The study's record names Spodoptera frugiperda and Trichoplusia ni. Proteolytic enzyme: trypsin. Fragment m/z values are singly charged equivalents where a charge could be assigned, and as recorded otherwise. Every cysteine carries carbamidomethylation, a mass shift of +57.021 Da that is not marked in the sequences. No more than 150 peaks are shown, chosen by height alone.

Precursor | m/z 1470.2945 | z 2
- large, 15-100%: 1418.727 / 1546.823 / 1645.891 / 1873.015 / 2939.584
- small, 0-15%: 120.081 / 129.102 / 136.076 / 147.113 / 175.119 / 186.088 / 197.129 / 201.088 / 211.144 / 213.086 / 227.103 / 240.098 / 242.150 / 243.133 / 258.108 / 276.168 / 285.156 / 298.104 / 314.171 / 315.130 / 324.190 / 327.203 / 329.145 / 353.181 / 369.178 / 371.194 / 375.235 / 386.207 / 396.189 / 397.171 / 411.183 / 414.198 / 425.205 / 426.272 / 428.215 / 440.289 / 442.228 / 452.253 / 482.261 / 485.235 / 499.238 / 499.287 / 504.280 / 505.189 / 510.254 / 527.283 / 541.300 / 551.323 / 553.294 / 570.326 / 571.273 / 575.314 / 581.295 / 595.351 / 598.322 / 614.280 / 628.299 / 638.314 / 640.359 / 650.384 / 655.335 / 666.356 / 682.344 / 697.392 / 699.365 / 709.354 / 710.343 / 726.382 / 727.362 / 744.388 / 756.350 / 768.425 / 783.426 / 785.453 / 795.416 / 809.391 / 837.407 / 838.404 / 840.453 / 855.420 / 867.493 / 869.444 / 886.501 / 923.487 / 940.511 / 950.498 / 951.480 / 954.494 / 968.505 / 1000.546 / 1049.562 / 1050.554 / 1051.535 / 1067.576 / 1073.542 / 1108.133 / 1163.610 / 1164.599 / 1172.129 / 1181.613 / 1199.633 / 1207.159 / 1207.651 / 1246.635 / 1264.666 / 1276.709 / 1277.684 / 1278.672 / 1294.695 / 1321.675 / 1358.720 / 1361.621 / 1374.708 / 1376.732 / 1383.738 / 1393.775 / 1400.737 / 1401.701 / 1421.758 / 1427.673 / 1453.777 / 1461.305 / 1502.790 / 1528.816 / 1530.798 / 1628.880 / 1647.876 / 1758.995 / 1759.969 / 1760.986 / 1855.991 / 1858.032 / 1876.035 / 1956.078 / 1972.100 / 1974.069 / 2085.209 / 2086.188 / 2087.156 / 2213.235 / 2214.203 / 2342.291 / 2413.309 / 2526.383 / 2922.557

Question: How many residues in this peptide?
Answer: Length: 27 residues.

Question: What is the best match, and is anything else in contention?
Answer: VGQEIAEQLVNLVKPGTYNTPLAEVTR
Posterior probability: 99%

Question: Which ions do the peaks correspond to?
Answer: 1418.727 y13, 2939.584 precursor, 1546.823 y14, 1873.015 y17, 1645.891 y15, 968.505 b9, 1972.100 y18, 785.453 y7, 1294.695 b12, 855.420 b8, 414.198 b4, 1321.675 y12, 1067.576 b10, 175.119 y1, 527.283 b5, 315.130 GQE internal, 1181.613 b11, 285.156 b3, 1401.701 y13-17, 375.235 y3, 727.362 b7, 1855.991 y17-17, 442.228 QEIA internal, 598.322 b6, 768.425 y7-17, 1759.969 b17-17, 258.108 QE internal, 2213.235 y20, 428.215 GQEI internal, 1758.995 y16, 1164.599 b11-17, 1528.816 y14-18, 327.203 LVN internal, 276.168 y2, 1000.546 y9, 1264.666 y11, 186.088 GQ internal, 1163.610 y10, 951.480 b9-17, 886.501 y8, 329.145 AEQ internal, 371.194 QEI internal, 2342.291 y21, 838.404 b8-17, 504.280 y4, 499.287 a5, 2526.383 y23, 1376.732 b13-17, 575.314 y5, 2413.309 y22, 1277.684 b12-17, 201.088 AE internal, 950.498 b9-18, 1393.775 b13, 1207.651 y22^2 M+1, 709.354 b7-18, 396.189 b4-18, 129.102 a2, 1760.986 b17-17 M+1, 710.343 b7-17, 440.289 LVNL internal, 353.181 QEI-18 internal, 570.326 a6, 1050.554 b10-17, 240.098 QE-18 internal, 426.272 VNLV internal, 1207.159 y22^2, 940.511 a9, 1049.562 b10-18, 397.171 b4-17, 136.076 Imm-Y, 211.144 PL internal, 837.407 b8-18, 581.295 b6-17, 314.171 EIA internal, 699.365 a7, 386.207 a4, 1628.880 y15-17, 1246.635 y11-18, 1461.305 precursor-18^2, 243.133 EI internal, 510.254 b5-17, 242.150 QL internal, 1383.738 y25-17^2

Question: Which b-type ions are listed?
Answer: b3, b4, b5, b6, b7, b8, b9, b10, b11, b12 and b13.